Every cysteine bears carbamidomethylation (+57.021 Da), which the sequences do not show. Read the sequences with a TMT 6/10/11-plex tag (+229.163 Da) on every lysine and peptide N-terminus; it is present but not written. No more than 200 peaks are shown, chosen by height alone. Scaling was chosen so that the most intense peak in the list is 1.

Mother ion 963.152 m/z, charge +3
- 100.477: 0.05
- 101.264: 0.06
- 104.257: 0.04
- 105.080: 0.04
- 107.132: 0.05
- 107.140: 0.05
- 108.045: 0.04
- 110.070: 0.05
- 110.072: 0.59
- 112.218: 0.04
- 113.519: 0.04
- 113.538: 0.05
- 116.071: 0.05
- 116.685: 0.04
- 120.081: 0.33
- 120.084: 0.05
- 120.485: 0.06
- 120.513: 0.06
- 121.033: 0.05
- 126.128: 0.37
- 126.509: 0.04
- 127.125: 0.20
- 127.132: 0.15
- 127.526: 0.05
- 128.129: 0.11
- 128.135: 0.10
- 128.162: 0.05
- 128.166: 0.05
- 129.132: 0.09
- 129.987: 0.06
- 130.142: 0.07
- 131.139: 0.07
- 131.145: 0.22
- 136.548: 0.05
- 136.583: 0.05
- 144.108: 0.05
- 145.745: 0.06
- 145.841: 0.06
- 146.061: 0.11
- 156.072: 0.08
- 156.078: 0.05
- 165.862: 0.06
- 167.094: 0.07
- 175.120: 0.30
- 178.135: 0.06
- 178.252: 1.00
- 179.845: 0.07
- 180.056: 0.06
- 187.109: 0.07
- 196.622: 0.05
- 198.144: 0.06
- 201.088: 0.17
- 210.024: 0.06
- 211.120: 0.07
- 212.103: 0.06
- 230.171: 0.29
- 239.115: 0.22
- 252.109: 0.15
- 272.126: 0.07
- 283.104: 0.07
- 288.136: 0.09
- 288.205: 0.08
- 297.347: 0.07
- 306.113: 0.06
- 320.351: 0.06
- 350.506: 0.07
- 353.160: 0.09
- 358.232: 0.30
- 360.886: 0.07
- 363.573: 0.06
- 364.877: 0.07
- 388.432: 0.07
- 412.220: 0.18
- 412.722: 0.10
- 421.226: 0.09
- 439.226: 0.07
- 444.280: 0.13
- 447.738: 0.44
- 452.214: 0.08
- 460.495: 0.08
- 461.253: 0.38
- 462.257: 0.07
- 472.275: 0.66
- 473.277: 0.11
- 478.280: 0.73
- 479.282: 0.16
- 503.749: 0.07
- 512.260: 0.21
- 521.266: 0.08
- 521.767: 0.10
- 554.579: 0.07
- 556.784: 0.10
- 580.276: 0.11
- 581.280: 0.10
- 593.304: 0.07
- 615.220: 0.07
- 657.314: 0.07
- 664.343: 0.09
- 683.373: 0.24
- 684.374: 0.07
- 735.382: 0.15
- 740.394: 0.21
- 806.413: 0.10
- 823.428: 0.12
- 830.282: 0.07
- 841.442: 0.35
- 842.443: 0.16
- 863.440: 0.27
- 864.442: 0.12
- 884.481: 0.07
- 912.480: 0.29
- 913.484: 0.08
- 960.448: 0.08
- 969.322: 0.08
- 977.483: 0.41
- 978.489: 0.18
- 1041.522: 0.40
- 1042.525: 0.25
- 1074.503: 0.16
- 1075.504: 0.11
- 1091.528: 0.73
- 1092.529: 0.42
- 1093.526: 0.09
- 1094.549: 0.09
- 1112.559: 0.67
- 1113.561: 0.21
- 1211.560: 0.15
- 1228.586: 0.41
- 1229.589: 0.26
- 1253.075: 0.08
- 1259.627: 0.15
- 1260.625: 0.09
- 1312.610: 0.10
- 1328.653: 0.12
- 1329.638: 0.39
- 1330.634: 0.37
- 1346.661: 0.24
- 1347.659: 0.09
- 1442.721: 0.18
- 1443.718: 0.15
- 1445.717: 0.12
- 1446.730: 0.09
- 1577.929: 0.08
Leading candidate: QNPNGTAEAFSVLTHNNGAAADW(kyn)LR
ID confidence: 0.90
Runners-up: none
Monoisotopic mass: 2886.4212 Da; Protein: Urocanate reductase (Dhaf_3960, B8FSI5); Species: Desulfitobacterium hafniense; Measured neutral mass: 2886.434 Da
Annotated peaks: 1091.53 (y10) | 478.28 (y3) | 1112.56 (b9) | 472.28 (b2) | 110.07 (H immonium) | 1092.53 (y10 M+1) | 1228.59 (y11) | 977.48 (y9) | 1041.52 (b8) | 1329.64 (y12) | 461.25 (y3-NH3) | 126.13 (reporter ion) | 1330.63 (y12 M+1) | 841.44 (b6) | 120.08 (F immonium) | 358.23 (b1) | 175.12 (y1) | 230.17 (tag ion) | 912.48 (b7) | 863.44 (y8) | 1229.59 (y11 M+1) | 1042.53 (b8 M+1) | 1346.66 (b11) | 683.37 (b4) | 239.12 (int(TH)) | 131.15 (reporter ion) | 1113.56 (b9 M+1) | 740.39 (b5) | 127.13 (reporter ion) | 1442.72 (y13) | 978.49 (y9 M+1) | 201.09 (int(AE)) | 842.44 (b6 M+1) | 479.28 (y3 M+1) | 1074.50 (y10-NH3) | 1259.63 (b10) | 1211.56 (y11-NH3) | 1443.72 (y13 M+1) | 127.13 (reporter ion) | 252.11 (int(HN)) | 735.38 (y6) | 444.28 (a2) | 1328.65 (b11-H2O) | 1445.72 (b12) | 823.43 (b6-H2O) | 864.44 (y8 M+1) | 1075.50 (y10-NH3 M+1) | 473.28 (b2 M+1) | 128.13 (reporter ion) | 1312.61 (y12-NH3) | 806.41 (y7) | 128.14 (reporter ion) | 1347.66 (b11 M+1) | 1446.73 (b12 M+1) | 664.34 (y5) | 1094.55 (b9-H2O) | 129.13 (reporter ion) | 1260.63 (b10 M+1) | 1093.53 (y10 M+2) | 353.16 (int(THN)) | 913.48 (b7 M+1) | 288.21 (y2) | 684.37 (b4 M+1) | 884.48 (a7) | 462.26 (y3-NH3 M+1) | 211.12 (int(TH-CO)) | 593.30 (y4) | 130.14 (reporter ion) | 272.13 (int(AEA)) | 187.11 (int(SV)) | 131.14 (reporter ion) | 212.10 (int(NP)) | 306.11 (int(DW(kyn)))

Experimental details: Source species: Desulfitobacterium hafniense DCB-2. The sample: strain: DCB-2; material: cells; extract: OFF-Gel peptide fraction; fraction: 05. Enzymatic digestion was performed using trypsin. Acquired on Orbitrap Fusion Lumos with HCD.